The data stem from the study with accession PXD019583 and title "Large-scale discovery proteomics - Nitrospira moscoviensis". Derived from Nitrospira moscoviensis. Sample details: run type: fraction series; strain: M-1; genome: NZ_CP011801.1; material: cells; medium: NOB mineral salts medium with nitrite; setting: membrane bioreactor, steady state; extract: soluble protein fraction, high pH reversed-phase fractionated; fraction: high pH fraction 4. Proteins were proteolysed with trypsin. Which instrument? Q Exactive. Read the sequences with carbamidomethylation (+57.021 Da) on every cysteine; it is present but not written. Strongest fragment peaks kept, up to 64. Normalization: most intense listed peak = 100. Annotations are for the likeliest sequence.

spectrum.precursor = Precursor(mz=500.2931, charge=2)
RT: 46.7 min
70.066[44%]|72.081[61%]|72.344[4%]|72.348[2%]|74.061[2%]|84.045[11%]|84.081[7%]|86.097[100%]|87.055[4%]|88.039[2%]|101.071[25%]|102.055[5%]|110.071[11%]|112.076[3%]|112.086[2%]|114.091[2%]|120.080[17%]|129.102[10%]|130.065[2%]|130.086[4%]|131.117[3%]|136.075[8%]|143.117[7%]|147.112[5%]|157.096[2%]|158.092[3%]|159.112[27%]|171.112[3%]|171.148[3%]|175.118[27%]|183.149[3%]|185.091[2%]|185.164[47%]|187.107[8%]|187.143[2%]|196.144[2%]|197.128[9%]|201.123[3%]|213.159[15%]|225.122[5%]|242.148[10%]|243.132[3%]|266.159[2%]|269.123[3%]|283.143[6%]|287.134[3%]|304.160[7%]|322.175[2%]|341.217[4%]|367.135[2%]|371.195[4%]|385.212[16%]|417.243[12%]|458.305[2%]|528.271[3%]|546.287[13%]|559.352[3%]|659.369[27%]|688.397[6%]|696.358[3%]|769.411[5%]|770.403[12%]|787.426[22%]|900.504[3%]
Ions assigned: 175.118: y1; 304.160: y2; 417.243: y3; 546.287: y4; 659.369: y5; 787.426: y6; 900.504: y7; 213.159: b2; 341.217: b3; 158.092: y1-NH3; 287.134: y2-NH3; 528.271: y4-H2O; 769.411: y6-H2O; 770.403: y6-NH3; 385.212: y6-H2O^2; 185.164: a2; 225.122: internal LE-H2O; 242.148: internal LQ; 243.132: internal LE; 72.081: imm V; 84.045: imm E-H2O; 86.097: imm L/I; 101.071: imm Q; 102.055: imm E; 112.086: imm R-NH3
Putative peptide: VLQLEIER
Confidence: 99%
Mods: none; Mass error: -4.4 ppm; Matched intensity: 65%; Cleavages seen: 7 of 7; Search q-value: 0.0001; Protein match: Chaperone protein ClpB (clpB, A0A0K2GCG7); Observed mass: 998.572 Da; Residues the ladder does not order: none